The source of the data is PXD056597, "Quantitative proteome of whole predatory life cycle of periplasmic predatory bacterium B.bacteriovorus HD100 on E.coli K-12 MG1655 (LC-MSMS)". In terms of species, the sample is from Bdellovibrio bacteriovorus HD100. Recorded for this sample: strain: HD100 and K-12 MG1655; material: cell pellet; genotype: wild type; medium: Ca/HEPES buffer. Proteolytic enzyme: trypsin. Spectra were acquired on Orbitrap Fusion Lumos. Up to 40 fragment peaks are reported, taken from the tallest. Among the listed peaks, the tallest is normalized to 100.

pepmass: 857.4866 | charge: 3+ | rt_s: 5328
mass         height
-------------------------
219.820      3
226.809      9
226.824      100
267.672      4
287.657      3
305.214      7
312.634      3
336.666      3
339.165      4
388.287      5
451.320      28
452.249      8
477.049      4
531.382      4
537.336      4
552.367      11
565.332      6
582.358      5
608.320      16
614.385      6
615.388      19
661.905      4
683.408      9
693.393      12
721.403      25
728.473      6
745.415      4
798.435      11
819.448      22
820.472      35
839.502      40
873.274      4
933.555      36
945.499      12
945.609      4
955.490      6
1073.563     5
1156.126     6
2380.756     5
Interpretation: [+304.2071]-SSEIVIPPGSLLQFDMTK[+304.2071] (very strong, 99%)
Formula: C104[13C]14H194N22[15N]4O34S | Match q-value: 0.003 | Protein: Uncharacterized protein (Bd3026, Q6MIW9) | Protein positions: 25-42 | Organism: Bdellovibrio bacteriovorus | Neutral mass: 2569.438 Da | Order not shown by the fragments: S1-E3, P7-L12
Interpreted peaks: 451.320: y1+, 552.367: y2+, 683.408: y3+, 798.435: y4+, 945.499: y5+, 1073.563: y6+, 819.448: y12++, 608.320: b3+, 721.403: b4+, 820.472: b5+, 933.555: b6+, 339.165: int(PPGS), 452.249: int(PPGSL), 565.332: int(PPGSLL), 305.214: cleaved tag